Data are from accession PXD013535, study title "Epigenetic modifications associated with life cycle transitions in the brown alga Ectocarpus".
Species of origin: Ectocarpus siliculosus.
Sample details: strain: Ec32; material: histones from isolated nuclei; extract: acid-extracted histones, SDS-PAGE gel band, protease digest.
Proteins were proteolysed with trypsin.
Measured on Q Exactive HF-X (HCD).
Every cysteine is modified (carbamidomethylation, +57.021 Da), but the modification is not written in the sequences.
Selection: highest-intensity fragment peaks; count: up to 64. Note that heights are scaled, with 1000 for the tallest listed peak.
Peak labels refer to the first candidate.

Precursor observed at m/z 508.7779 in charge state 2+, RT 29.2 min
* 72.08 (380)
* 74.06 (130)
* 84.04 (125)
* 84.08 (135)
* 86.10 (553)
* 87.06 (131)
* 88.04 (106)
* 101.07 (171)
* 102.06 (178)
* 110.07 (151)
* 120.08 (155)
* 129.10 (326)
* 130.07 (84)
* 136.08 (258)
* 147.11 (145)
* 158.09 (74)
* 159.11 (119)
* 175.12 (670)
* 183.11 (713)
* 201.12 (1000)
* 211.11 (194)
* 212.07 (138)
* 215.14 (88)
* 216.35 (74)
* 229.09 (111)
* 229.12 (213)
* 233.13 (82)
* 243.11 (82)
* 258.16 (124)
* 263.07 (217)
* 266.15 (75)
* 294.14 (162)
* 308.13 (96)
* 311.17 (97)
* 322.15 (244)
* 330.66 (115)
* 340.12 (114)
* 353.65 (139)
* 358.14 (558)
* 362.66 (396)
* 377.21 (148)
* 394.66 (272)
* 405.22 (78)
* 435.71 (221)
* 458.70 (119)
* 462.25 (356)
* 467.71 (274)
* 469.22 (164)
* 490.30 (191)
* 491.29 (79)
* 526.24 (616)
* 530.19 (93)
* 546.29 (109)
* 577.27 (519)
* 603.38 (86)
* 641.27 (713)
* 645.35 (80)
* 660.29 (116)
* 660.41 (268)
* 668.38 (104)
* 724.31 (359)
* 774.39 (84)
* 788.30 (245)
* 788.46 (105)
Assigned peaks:
ion	m/z
y1	175.12
y3	377.21
y4	490.30
y5	603.38
y6	660.41
y7	788.46
b2	229.09
y1-NH3	158.09
y2-H2O	258.16
b2-NH3	212.07
b3-NH3	340.12
a1	87.06
T immonium	74.06
Q-NH3 immonium	84.04
L/I immonium	86.10
Q immonium	101.07
Matches:
- NNQGLITTR [0.99]
Mods: none | Chemical formula: C41H73N15O15 | Share of listed intensity explained: 22% | Bonds covered: 6 of 8 | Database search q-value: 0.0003 | Source protein: Large ribosomal subunit protein uL2c (rpl2, D1J749) | Measured neutral mass: 1015.541 Da